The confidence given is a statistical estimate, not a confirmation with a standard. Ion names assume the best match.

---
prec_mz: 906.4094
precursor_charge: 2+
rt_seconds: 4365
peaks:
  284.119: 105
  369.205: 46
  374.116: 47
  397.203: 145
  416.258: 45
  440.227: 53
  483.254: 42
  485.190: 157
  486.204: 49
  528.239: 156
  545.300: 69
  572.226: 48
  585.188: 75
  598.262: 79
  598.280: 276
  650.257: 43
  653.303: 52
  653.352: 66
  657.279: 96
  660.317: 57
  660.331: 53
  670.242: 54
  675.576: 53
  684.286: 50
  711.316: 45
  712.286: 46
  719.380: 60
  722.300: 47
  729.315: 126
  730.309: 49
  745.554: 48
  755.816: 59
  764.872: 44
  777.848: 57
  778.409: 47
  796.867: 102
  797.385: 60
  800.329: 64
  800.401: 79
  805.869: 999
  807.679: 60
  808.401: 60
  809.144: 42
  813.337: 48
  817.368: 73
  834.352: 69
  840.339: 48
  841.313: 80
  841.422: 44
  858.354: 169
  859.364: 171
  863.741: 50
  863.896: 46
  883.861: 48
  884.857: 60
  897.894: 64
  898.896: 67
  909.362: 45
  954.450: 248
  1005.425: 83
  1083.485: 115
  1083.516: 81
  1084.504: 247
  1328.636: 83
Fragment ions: y13²⁺ (805.869); b6 (598.280); y7 (954.450); b8 isotope (859.364); b8 (858.354); b5 (485.190); internal PGEL (397.203); b7 (729.315); internal PGE (284.119); y13-H2O²⁺ (796.867); b9 (1005.425); y8 (1083.516); y4 (545.300); precursor-NH3²⁺ (897.894); y5 (660.331); b8-H2O (840.339); b7-NH3 (712.286); b7-H2O (711.316); y3 (416.258)
Suggested sequence: SNPGELMEFFDEQIR 99%
Formula: C79H118N20O27S; Calculated mass: 1810.8196 Da; Share of listed intensity explained: 51%; Cleavages seen: 9 of 14; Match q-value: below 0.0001

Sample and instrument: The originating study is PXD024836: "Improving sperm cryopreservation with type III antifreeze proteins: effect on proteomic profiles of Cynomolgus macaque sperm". Sample conditions: organism: Macaca fascicularis; material: sperm. Digest: trypsin. Acquisition instrument: timsTOF Pro.